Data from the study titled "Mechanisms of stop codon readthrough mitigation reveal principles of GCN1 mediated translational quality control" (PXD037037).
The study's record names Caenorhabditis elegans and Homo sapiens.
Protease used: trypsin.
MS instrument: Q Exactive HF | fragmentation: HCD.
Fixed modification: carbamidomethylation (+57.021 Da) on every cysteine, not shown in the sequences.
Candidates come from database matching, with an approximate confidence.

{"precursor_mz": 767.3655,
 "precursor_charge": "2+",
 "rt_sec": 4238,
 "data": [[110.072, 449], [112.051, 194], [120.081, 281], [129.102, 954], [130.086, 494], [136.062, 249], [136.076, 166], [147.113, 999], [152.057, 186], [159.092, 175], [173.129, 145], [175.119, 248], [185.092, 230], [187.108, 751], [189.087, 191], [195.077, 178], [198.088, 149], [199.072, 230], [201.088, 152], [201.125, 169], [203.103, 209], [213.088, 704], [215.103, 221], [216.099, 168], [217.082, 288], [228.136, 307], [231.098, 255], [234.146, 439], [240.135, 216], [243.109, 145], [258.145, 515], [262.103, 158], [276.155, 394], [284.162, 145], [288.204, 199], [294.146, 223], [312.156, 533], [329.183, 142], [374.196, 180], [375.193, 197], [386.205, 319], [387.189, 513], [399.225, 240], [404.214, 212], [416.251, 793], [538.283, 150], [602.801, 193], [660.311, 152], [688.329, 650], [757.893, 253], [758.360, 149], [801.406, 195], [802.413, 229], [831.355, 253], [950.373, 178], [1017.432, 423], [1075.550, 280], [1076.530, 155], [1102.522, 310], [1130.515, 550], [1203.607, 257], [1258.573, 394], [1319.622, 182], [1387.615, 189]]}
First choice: DVDETRDWIQEK
Probability correct: 0.99
Precursor mass error: +3.7 ppm
Intensity explained: 45%
Bonds covered: 8 of 11
From protein: Spectrin alpha chain (spc-1, Q21408)
Position in protein: 1205-1216
Organism: Caenorhabditis elegans
Observed mass: 1532.716 Da
Order not fixed by the main ion series: D1-V2, T5-D7
Ion assignments: {"129.102": "y1-H2O", "130.086": "y1-NH3", "147.113": "y1", "159.092": "imm. W", "187.108": "a2", "215.103": "b2", "258.145": "y2-H2O", "276.155": "y2", "386.205": "y3-H2O", "387.189": "y3-NH3", "404.214": "y3", "538.283": "y8^2", "602.801": "y9^2", "660.311": "y10^2", "758.360": "parent-H2O^2", "831.355": "b7", "1017.432": "b8", "1075.550": "y8", "1102.522": "a9", "1130.515": "b9", "1258.573": "b10", "1319.622": "y10", "1387.615": "b11"}